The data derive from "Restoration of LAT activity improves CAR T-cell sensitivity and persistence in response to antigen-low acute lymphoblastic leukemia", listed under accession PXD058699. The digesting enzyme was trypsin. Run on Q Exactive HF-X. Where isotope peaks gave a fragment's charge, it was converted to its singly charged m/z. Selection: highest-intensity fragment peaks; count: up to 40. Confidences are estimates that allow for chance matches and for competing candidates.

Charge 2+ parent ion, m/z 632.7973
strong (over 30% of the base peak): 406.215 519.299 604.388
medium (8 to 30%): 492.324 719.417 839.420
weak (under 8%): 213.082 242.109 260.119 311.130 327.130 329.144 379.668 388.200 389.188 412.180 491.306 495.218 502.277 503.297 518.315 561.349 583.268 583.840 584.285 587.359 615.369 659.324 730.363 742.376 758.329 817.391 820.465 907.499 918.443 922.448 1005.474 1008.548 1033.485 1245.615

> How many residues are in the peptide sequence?
Residues: 12.

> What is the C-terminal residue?
R = arginine.

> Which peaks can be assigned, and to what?
y4 at 492.324 | y5 +S(ph) at 659.324 | y6 +A at 730.363 | y7 +S at 817.391 | y8 +T at 918.443 | y9 +S at 1005.474 | y5-H3PO4 at 561.349 | y7-H3PO4 at 719.417 | y8-H3PO4 at 820.465 | y9-H3PO4 at 907.499 | y10-H3PO4 at 1008.548 | b4-H2O at 329.144

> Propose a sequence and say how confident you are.
SATSTSAS(ph)PTLR(+6)
Reliability: 99%

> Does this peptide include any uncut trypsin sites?
Missed cleavages: none.

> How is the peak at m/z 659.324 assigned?
At m/z 659.324 the ion is y5, which denotes the last 5 residues (SPTLR), charge 1+.